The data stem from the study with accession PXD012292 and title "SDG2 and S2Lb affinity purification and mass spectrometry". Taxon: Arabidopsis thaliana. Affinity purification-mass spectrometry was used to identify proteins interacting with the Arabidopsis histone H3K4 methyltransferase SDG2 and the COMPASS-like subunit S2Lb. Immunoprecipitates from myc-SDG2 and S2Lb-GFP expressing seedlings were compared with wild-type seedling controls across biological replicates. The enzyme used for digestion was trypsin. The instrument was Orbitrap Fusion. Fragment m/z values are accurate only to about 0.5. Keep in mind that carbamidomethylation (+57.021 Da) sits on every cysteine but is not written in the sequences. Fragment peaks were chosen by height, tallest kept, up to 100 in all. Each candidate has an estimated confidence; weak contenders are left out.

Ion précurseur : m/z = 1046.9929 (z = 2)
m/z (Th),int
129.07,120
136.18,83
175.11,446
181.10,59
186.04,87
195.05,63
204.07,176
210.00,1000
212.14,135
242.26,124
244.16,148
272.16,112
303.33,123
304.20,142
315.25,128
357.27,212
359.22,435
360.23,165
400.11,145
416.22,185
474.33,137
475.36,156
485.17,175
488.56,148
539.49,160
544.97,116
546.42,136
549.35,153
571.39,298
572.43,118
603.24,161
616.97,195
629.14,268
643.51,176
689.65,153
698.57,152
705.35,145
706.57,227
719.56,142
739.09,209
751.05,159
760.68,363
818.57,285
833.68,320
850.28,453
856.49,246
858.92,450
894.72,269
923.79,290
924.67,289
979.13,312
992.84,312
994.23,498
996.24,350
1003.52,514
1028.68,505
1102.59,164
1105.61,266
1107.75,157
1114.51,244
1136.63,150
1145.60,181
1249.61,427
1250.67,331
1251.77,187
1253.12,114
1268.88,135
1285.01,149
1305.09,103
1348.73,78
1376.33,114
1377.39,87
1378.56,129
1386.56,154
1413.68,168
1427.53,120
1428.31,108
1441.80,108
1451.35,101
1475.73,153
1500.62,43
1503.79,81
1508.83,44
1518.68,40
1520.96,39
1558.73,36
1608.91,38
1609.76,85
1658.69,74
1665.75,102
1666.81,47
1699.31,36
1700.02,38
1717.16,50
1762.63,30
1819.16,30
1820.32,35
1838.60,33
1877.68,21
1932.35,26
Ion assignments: y5 629.14, y9 1003.52, y10 +V 1102.59, y11 +F 1249.61, y14 +PVY 1608.91, y15 +G 1665.75, y15 2+ 833.68, b3 +LDQ 357.27, b5 +AG 485.17, b16 1658.69, y1-H2O 129.07, b15-H2O 1503.79, a4 400.11, imm. Y 136.18, y11 isotope 1250.67, y15 isotope 1666.81
Peptide matches:
1. LDQAGPVYFVSGTEGHCQK	confident, 99%
Theoretical neutral mass: 2091.9684 Da
Share of listed intensity explained: 17%
Cleavages seen: 8 of 18
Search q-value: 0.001
Protein's organism: Arabidopsis thaliana
Measured neutral mass: 2091.971 Da